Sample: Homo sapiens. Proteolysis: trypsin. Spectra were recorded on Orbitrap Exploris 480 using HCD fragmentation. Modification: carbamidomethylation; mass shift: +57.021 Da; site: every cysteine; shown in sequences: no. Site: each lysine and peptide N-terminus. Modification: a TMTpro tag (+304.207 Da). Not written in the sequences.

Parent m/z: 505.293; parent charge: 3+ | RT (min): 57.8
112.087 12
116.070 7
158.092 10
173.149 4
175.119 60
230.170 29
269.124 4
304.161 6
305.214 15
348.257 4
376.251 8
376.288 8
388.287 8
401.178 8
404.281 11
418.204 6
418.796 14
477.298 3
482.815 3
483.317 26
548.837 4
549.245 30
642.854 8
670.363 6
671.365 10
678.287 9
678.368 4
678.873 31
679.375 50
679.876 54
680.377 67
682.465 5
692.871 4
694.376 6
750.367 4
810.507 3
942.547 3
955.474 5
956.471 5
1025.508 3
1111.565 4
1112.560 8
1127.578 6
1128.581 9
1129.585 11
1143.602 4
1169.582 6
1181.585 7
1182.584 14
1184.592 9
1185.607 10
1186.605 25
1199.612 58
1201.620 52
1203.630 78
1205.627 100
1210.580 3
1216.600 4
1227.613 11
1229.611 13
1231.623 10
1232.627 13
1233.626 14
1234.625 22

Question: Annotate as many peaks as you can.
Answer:
y1	175.12
y2	304.16
y3	418.20
y4	549.25
y5	678.29
b1	404.28
b2(2+)	418.80
b3(2+)	483.32
b4(2+)	548.84
y1-17	158.09
y3-17	401.18
a1	376.29
Imm-R-17	112.09
intact tag	305.21

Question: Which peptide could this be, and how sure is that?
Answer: VKEMNER (99%)